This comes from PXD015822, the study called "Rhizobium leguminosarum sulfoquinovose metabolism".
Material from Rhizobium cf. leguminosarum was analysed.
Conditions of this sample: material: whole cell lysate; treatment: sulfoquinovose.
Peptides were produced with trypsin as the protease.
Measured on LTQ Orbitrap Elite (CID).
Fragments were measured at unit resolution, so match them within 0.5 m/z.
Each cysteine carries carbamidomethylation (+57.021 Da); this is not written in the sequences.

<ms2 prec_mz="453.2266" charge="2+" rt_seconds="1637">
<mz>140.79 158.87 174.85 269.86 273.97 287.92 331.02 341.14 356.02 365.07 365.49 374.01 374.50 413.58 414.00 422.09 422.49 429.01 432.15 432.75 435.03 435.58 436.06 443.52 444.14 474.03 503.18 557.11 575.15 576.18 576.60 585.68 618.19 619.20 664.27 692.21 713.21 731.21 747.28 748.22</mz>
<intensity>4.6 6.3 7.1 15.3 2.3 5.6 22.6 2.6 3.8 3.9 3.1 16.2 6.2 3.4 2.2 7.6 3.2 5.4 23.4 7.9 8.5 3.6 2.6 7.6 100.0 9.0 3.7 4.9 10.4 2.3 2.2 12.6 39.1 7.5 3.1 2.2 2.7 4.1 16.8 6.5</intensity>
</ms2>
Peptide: GTEWTGVR (prob. 99%)
Formula: C39H60N12O13 | Monoisotopic mass: 904.4403 Da | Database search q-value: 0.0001 | Order not shown by the fragments: G1-T2
Fragment matches: 174.85 (y1); 269.86 (b3-H2O); 273.97 (y2); 287.92 (b3); 331.02 (y3); 374.01 (y6++); 432.15 (y4); 444.14 (p-H2O++); 474.03 (b4); 557.11 (b5-H2O); 575.15 (b5); 576.18 (b5 isotope); 618.19 (y5); 619.20 (y5 isotope); 713.21 (b7-H2O); 731.21 (b7); 747.28 (y6); 748.22 (y6 isotope)